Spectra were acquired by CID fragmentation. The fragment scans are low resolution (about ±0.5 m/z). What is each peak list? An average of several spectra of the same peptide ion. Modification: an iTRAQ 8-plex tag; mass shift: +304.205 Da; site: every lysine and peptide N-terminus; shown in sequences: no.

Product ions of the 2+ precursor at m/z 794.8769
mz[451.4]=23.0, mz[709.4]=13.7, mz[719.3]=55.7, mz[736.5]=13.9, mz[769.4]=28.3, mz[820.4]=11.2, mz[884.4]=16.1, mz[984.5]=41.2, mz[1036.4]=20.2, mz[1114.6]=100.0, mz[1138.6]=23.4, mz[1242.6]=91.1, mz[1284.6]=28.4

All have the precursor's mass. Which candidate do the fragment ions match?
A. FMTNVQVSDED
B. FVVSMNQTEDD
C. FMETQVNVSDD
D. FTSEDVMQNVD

Answer: D, FTSEDVMQNVD.

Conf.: 0.99
Ion assignments: b4 = 769.4; y7 = 820.4; b5 = 884.4; y9 = 1036.4; b7 = 1114.6; b8 = 1242.6